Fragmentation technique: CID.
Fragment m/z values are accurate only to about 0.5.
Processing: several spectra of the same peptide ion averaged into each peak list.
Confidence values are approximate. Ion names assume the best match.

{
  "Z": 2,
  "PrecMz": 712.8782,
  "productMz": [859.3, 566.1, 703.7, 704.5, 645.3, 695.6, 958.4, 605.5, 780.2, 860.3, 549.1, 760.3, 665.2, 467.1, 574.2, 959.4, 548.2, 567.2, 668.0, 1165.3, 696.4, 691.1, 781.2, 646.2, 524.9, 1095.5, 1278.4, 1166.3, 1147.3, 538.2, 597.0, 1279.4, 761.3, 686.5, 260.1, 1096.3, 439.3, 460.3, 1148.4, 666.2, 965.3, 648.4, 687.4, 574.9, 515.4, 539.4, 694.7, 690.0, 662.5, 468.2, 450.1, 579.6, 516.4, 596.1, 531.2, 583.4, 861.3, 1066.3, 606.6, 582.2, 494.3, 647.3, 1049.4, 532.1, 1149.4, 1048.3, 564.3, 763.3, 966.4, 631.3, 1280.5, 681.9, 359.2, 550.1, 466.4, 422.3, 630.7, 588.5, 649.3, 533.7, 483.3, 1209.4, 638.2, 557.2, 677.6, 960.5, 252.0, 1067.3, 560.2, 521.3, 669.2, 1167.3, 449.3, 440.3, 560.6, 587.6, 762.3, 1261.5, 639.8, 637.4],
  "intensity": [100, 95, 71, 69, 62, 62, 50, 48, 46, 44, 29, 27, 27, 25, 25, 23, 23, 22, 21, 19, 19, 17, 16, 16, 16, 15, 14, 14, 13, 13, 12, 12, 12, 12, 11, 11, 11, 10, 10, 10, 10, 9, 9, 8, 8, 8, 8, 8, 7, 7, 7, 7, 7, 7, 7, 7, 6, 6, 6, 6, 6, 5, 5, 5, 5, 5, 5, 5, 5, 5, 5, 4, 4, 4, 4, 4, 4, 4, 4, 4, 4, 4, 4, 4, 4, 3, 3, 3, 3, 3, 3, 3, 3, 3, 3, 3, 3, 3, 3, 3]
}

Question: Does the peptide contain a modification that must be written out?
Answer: No, nothing to report.

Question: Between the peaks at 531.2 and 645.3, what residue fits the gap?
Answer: The observed gap, 114.1, agrees with the residue mass of asparagine (N), 114.0.

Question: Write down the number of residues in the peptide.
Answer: Peptide length = 13 residues.

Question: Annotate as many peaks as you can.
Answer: 260.1 (y2), 359.2 (y3), 460.3 (y4), 531.2 (y5), 645.3 (y6), 760.3 (y7), 859.3 (y8), 958.4 (y9), 1095.5 (y10), 605.5 (y11 2+), 467.1 (b4), 566.1 (b5), 665.2 (b6), 780.2 (b7), 965.3 (b9), 1066.3 (b10), 1165.3 (b11), 1278.4 (b12), 450.1 (b4-NH3), 549.1 (b5-NH3), 1048.3 (b10-H2O), 1049.4 (b10-NH3), 1261.5 (b12-NH3), 538.2 (a5), 548.2 (b5-H2O or y10 2+), 703.7 (precursor-H2O 2+), 468.2 (b4 iso1), 550.1 (b5-NH3 iso1), 567.2 (b5 iso1), 646.2 (y6 iso1), 666.2 (b6 iso1), 761.3 (y7 iso1), 781.2 (b7 iso1), 860.3 (y8 iso1), 959.4 (y9 iso1), 966.4 (b9 iso1), 1067.3 (b10 iso1), 1096.3 (y10 iso1), 1166.3 (b11 iso1), 1279.4 (b12 iso1)

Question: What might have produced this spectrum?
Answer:
  TNNHVVDNATVIK (confidence 99%)

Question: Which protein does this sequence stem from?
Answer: Periplasmic serine endoprotease DegP (degP, P0C0V0), residues 128 to 140.

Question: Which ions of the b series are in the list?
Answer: b4, b5, b6, b7, b9, b10, b11 and b12.

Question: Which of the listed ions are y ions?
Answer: y2, y3, y4, y5, y6, y7, y8, y9, y10 and y11.